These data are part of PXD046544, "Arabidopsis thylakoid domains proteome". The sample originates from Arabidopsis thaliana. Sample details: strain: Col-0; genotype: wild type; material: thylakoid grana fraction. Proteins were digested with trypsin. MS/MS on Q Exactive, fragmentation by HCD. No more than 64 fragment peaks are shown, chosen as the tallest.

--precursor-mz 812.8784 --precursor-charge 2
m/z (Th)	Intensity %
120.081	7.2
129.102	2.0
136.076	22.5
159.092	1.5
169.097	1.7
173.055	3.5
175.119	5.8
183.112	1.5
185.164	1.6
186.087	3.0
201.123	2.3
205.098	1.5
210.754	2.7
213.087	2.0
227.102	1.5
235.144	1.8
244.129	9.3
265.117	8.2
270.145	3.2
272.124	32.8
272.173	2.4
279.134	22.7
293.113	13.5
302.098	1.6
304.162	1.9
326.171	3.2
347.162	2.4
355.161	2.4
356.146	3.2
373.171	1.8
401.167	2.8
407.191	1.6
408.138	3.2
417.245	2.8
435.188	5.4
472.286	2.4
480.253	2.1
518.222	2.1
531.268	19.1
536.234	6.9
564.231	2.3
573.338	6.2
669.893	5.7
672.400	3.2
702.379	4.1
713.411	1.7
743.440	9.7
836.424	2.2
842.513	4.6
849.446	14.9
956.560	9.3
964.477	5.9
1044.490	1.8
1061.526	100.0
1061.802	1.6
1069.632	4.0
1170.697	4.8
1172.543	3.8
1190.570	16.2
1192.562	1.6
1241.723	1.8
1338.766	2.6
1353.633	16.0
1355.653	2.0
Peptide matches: {"DGVYEPDFEK(fo)LER": 0.90}
Molecular formula: C72H105N17O26 | Monoisotopic mass: 1623.7417 Da | Share of listed intensity explained: 70% | Backbone bonds with an ion: 11 of 12 | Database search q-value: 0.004
Fragment matches: 120.081 [immonium F], 136.076 [immonium Y], 173.055 [b2], 175.119 [y1], 213.087 [int PD], 227.102 [int EP], 244.129 [a3], 265.117 [int YE-CO], 272.124 [b3], 293.113 [int YE], 304.162 [y2], 407.191 [a4], 417.245 [y3], 435.188 [b4], 531.268 [y8^2], 536.234 [a5], 564.231 [b5], 573.338 [y4], 702.379 [y5], 849.446 [y6], 964.477 [y7], 1061.526 [y8], 1190.570 [y9], 1353.633 [y10]